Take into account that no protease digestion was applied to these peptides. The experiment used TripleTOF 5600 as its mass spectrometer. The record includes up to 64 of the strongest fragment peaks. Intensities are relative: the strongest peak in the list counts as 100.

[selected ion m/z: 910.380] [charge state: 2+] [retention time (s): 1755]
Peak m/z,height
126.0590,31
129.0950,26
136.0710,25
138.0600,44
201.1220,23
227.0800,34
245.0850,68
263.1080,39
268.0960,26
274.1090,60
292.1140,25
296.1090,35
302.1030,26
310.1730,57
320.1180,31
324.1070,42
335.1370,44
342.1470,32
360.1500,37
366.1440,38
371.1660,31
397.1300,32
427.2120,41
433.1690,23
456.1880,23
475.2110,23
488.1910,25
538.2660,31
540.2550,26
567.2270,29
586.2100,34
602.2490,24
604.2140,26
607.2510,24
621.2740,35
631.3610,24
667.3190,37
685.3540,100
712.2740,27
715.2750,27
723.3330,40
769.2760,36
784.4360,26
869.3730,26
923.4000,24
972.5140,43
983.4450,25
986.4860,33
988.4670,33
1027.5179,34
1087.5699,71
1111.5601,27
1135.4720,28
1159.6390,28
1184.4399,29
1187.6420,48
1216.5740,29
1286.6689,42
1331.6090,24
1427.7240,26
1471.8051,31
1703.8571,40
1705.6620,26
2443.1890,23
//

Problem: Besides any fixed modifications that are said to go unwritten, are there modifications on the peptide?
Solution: None to report.

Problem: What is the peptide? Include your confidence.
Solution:
1. EDDEDEDSTVFDIKY (confidence 99%)

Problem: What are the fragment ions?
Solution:
| m/z | ion |
|---|---|
| 685.35 | y5 |
| 1087.57 | y9 |
| 245.09 | b2 |
| 310.17 | y2 |
| 972.51 | y8 |
| 667.32 | y5-H2O |
| 538.27 | y4 |
| 1216.57 | y10 |
| 784.44 | y6 |
| 1331.61 | y11 |

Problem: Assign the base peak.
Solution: The peak at m/z 685.3540 comes from y5, that is, the last 5 residues (FDIKY), charge 1+.

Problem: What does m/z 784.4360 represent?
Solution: The ion y6 gives the peak at m/z 784.4360; it corresponds to the last 6 residues (VFDIKY), charge 1+.

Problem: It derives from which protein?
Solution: Membrane protein FAM174B (FAM174B, Q3ZCQ3), residues 144 to 158.